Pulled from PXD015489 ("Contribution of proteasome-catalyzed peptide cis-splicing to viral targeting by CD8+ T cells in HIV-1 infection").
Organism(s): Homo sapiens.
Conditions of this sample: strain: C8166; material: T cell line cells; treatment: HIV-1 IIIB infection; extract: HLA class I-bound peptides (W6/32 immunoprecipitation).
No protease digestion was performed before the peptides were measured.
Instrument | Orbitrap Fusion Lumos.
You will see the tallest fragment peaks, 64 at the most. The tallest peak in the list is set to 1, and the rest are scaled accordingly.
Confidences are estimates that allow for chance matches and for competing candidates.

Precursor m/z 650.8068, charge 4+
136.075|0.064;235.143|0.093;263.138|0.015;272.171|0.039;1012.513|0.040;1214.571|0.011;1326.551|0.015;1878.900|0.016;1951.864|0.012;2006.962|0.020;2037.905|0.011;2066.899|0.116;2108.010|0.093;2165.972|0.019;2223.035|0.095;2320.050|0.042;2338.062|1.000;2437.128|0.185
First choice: YVDDTQFVRFDSDAASPREEPR
Assignment confidence: 90%
Modifications: none
Elemental formula: C112H166N32O40
Calculated mass: 2599.1939 Da
Mass error: +1.6 ppm
Explained intensity: 91%
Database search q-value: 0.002
Organism: Homo sapiens
Neutral mass: 2599.198 Da
Labelled peaks:
136.075|0.064 (imm Y);235.143|0.093 (a2);263.138|0.015 (b2);272.171|0.039 (y2);1012.513|0.040 (y9);1214.571|0.011 (y11);1326.551|0.015 (n/a);1878.900|0.016 (y16);1951.864|0.012 (n/a);2006.962|0.020 (y17);2037.905|0.011 (n/a);2066.899|0.116 (n/a);2108.010|0.093 (y18);2165.972|0.019 (n/a);2223.035|0.095 (y19);2320.050|0.042 (y20-H2O);2338.062|1.000 (y20);2437.128|0.185 (y21)